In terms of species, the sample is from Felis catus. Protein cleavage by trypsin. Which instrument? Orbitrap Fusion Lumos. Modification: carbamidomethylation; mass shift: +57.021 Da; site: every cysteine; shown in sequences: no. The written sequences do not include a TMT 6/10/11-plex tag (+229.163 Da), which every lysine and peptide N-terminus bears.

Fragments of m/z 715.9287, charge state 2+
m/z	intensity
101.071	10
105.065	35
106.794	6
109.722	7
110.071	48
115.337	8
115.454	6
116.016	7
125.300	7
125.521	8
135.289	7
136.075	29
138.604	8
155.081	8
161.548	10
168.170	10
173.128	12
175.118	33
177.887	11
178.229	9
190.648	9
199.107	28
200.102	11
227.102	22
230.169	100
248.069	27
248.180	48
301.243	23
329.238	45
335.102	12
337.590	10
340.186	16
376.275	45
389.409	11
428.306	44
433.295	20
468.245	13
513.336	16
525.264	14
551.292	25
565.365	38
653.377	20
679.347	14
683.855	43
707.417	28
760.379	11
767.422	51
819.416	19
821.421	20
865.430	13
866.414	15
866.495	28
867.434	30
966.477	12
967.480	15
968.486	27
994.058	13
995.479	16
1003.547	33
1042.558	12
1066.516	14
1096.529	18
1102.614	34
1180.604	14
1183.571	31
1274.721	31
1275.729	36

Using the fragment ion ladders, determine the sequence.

The neutral mass of the precursor (m/z 715.9287, 2+) is 1429.843 Da.

y series from the C-terminal end, starting value H2O + H+ (19.018):
y1 376.275: +357.257 = K(+229.16)
y2 433.295: +57.020 = G
y4 653.377: +220.082 = a gap that could be G + Y
y5 767.422: +114.045 = N
y6 866.495: +99.073 = V
y7 1003.547: +137.052 = H
y8 1102.614: +99.067 = V
Last y -> MH+ (whole peptide): 328.24 = V with the terminal +229.16

The b series goes from the N-terminus, and its starting value is a proton (1.007):
b1 329.238: +328.231 = V with the terminal +229.16
b2 428.306: +99.068 = V
b3 565.365: +137.059 = H

These steps get as far as VVHVN[gap 220.082]GK, leaving the gaps open.

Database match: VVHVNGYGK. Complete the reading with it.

The gap of 220.082 is GY, calculated 220.085.
Total: 1429.845 Da calculated, 1429.843 Da from the precursor.

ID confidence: 99%
Identified fragments: 230.169 cleaved tag, 767.422 y5+, 110.071 imm H, 376.275 y1+, 329.238 b1+, 428.306 b2+, 565.365 b3+, 1102.614 y8+, 1003.547 y7+, 136.075 imm Y, 866.495 y6+, 707.417 parent-NH3++, 301.243 a1+, 433.295 y2+, 653.377 y4+